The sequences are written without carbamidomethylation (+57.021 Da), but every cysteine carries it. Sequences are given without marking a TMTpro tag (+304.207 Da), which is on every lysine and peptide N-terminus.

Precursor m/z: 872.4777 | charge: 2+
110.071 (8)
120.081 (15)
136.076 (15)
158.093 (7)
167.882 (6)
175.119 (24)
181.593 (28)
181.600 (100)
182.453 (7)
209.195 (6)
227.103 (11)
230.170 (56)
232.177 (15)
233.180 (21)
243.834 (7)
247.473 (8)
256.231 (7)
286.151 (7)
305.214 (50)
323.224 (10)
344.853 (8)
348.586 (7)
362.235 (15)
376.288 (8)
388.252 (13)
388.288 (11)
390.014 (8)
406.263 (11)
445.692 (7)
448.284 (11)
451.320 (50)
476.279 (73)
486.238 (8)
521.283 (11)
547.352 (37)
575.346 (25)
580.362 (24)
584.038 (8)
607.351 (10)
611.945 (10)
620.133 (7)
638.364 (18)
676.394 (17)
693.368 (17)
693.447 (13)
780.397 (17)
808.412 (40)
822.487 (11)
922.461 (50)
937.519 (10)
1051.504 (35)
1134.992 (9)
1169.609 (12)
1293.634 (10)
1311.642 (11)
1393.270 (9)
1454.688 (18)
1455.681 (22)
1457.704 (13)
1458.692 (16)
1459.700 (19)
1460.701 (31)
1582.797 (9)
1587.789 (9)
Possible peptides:
  GNVTMDEIEK (99%)
Chemical formula: C62[13C]14H128N14[15N]4O25S | Precursor error: +2.2 ppm | Matched intensity: 37% | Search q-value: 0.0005 | Organism: Mus musculus | Order not fixed by the main ion series: none
Marked peaks: 476.279: b2; 305.214: cleaved tag; 451.320: y1; 922.461: b6; 547.352: a3; 1051.504: b7; 575.346: b3; 580.362: y2; 676.394: b4; 362.235: b1; 693.447: y3; 1169.609: y7; 822.487: y4; 448.284: a2; 937.519: y5; 1293.634: b9

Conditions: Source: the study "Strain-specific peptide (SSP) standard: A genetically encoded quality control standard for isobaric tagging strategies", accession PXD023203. Material from Mus musculus was analysed. Sample conditions: material: liver; mixed channels: liver from 8 mouse strains (129S1/SvImJ, A/J, C57BL/6J, CAST/EiJ, NOD/ShiLtJ, NZO/HlLtJ, PWK/PhJ, WSB/EiJ). Enzymatic digestion was performed using trypsin. Acquisition details: instrument Orbitrap Eclipse, fragmentation HCD.